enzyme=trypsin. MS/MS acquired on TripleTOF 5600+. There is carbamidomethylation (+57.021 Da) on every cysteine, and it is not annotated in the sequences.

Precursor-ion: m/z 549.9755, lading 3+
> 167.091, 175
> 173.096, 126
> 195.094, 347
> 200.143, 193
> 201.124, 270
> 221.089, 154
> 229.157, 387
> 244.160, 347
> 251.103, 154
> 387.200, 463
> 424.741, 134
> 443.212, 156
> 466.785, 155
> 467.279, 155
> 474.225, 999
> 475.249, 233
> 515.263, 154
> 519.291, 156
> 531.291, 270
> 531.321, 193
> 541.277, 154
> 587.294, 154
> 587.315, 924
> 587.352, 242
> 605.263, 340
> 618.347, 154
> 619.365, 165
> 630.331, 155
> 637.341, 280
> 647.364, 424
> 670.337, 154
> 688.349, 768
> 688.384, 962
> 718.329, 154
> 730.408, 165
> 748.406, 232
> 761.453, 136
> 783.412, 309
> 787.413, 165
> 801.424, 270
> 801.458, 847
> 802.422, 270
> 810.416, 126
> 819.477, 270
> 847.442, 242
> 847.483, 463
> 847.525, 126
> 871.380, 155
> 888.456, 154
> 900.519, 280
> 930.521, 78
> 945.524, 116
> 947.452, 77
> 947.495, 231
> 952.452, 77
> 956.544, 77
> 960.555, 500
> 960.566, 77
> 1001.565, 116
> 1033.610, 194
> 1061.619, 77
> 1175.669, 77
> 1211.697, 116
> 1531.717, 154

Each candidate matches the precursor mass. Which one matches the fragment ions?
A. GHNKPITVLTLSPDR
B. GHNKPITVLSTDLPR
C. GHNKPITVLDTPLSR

It's A: GHNKPITVLTLSPDR.

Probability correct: 0.99
Assigned peaks: {"a2": 167.09, "y3": 387.20, "y4": 474.23, "y5": 587.32, "a6": 619.37, "b6-NH3": 630.33, "b6": 647.36, "b7-H2O": 730.41, "b7": 748.41, "y7": 801.46, "b8": 847.48, "y8": 900.52, "b9": 960.57, "y9": 1001.57, "b10": 1061.62, "y11": 1211.70}